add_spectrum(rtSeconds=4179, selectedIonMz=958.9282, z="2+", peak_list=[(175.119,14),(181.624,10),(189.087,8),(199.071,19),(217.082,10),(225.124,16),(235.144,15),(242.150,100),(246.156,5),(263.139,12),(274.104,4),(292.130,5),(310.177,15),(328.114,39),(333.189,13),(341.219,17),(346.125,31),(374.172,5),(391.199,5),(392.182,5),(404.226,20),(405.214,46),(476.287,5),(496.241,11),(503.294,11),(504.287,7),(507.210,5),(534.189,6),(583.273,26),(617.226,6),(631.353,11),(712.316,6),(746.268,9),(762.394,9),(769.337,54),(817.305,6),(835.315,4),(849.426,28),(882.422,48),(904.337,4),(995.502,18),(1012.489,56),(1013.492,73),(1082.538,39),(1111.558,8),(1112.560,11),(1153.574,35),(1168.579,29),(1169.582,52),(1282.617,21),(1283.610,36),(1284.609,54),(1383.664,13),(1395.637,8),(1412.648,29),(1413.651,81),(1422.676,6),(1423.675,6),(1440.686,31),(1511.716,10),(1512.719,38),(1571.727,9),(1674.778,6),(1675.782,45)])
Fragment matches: 310.18 [y2], 496.24 [y4], 583.27 [y5], 712.32 [y6], 769.34 [y7], 882.42 [y8], 995.50 [y9], 1082.54 [y10], 1153.57 [y11], 1282.62 [y12], 1383.66 [y13], 1440.69 [y14], 1571.73 [y15], 217.08 [b2], 346.13 [b3], 534.19 [b5], 835.32 [b8], 1422.68 [y14-H2O], 199.07 [b2-H2O], 328.11 [b3-H2O], 617.23 [b6-H2O], 746.27 [b7-H2O], 817.31 [b8-H2O], 904.34 [b9-H2O], 189.09 [a2], 274.10 [internal-GES], 1423.68 [y14-H2O 13C]
Hits:
  DTEMGTEASILGESGEYK (confidence 0.99)
Modified residues: none | Chemical formula: C79H125N19O34S | Backbone bonds with an ion: 14 of 17 | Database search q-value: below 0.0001 | Observed mass: 1915.842 Da | Order not shown by the fragments: D1-T2, G15-E16, Y17-K18
Likely co-fragmented peptide: LQYVEDGVYSMQVASAR, charge 2, m/z 958.47; its peaks: 175.12 [y1], 242.15 [b2], 246.16 [y2], 333.19 [y3], 404.23 [y4], 405.21 [b3], 503.29 [y5], 631.35 [y6], 762.39 [y7], 849.43 [y8], 1012.49 [y9], 1111.56 [y10], 1168.58 [y11], 1283.61 [y12], 1412.65 [y13], 1511.72 [y14], 1674.78 [y15]

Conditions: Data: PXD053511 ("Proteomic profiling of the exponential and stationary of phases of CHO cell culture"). Species of origin: Cricetulus griseus. The proteins had been digested by trypsin. Spectra were acquired by HCD fragmentation; the instrument was Orbitrap Eclipse.